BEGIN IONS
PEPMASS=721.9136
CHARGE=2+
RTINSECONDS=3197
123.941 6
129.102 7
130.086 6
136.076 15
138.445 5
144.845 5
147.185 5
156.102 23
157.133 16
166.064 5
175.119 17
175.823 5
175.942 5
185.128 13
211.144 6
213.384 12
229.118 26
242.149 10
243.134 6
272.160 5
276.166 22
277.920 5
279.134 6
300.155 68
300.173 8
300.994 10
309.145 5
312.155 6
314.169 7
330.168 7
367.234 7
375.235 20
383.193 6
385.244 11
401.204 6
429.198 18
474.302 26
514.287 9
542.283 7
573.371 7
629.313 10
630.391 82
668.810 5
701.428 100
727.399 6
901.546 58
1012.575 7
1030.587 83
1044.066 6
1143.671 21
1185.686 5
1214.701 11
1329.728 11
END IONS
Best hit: IDALEK[+72.0211]AGVVVTR
Confidence in the match: 0.90
Formula: C63H111N17O21; Calculated monoisotopic mass: 1441.8140 Da; Precursor mass error: -1.0 ppm; Bond coverage: 12 of 12; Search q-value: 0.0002; Protein: Succinate--CoA ligase [ADP/GDP-forming] subunit alpha, mitochondrial (LOC113205291, A0A6J1SBL9)
Ion assignments:
175.119 → y1
276.166 → y2
375.235 → y3
474.302 → y4
573.371 → y5
630.391 → y6
701.428 → y7
901.546 → y8
1030.587 → y9
1143.671 → y10
1214.701 → y11
1329.728 → y12
229.118 → b2
300.155 → b3
542.283 → b5
1012.575 → y9-H2O
272.160 → a3
514.287 → a5
157.133 → AL-CO internal
185.128 → AL internal
243.134 → LE internal
312.155 → EK[+72.0211]-H2O internal
314.169 → ALE internal
330.168 → EK[+72.0211] internal
383.193 → EK[+72.0211]A-H2O internal
401.204 → EK[+72.0211]A internal
429.198 → DALE internal

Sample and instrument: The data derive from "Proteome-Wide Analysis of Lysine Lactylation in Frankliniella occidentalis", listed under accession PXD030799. Sample from Frankliniella sp. BIOUG14947-G11. Recorded for this sample: material: whole insect; extract: anti-lactyllysine immunoaffinity enrichment. Digestion was done with trypsin. The measurements used Q Exactive HF as the mass spectrometer and HCD for fragmentation.